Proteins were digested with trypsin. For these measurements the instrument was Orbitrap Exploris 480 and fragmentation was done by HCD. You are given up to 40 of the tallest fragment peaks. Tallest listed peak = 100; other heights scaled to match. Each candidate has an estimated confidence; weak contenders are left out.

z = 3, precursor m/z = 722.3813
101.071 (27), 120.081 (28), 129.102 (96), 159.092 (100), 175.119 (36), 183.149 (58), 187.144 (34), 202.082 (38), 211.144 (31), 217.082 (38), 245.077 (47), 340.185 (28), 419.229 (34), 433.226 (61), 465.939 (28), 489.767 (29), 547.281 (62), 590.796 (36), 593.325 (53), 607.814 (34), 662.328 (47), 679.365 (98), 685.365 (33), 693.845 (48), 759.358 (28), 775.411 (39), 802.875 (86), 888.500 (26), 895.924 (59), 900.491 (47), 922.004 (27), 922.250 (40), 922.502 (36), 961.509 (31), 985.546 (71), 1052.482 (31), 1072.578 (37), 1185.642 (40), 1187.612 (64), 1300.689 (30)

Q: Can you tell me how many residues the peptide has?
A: Its length is 18 residues.

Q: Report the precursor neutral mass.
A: In daltons, 2164.122, from (m/z − 1.00728) × 3.

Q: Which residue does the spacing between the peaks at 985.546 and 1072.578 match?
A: The peaks are 87.032 apart, matching serine (S) with residue mass 87.032.

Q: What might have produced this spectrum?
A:
#1 TLRGNHWLDSPLISDWVR (99%)

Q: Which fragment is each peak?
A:
159.09  imm W
175.12  y1
183.15  int. PL-CO
187.14  a2
211.14  int. PL
340.19  b6^2
433.23  b7^2
489.77  b8^2
547.28  b9^2
590.80  b10^2
662.33  y5
679.37  b6
775.41  y6
888.50  y7
961.51  b8-NH3
985.55  y8
1072.58  y9
1187.61  y10
1300.69  y11

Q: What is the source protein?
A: Sialate O-acetylesterase domain-containing protein (Amuc_0454, B2UNI0), residues 231 to 248.

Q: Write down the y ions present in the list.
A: y1, y5, y6, y7, y8, y9, y10 and y11.

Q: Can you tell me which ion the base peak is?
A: What appears at m/z 159.092 is imm W, namely the immonium ion of tryptophan.

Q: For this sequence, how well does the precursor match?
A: With a calculated m/z of 722.3799, the error comes to +2.0 ppm.